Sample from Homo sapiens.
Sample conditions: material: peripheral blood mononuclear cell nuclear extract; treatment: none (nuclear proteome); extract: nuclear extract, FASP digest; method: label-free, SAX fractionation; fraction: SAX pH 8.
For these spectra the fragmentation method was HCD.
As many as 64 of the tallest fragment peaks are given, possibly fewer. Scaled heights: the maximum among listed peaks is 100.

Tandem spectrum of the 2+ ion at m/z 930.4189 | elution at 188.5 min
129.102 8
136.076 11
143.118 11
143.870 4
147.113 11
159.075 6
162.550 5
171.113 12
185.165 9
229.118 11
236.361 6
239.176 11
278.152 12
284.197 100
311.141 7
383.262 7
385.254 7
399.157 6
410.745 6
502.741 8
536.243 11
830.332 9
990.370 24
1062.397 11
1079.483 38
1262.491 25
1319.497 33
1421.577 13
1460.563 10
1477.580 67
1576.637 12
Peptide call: GLIVGTGSNAC(cam)YMEEMK - 99%
Modifications: carbamidomethylation on C11 | Elemental formula: C77H126N20O27S3 | Mass error: -1.7 ppm | Matched intensity: 73% | Source protein: Hexokinase-1 (HK1, P19367) | Organism: Homo sapiens
Ions assigned:
m/z 147.113: y1
m/z 278.152: y2
m/z 536.243: y4
m/z 830.332: y6
m/z 990.370: y7
m/z 1262.491: y10
m/z 1319.497: y11
m/z 1477.580: y13
m/z 1576.637: y14
m/z 171.113: b2
m/z 284.197: b3
m/z 383.262: b4
m/z 129.102: y1-H2O
m/z 1460.563: y13-NH3
m/z 143.118: a2
m/z 159.075: int GT
m/z 136.076: imm Y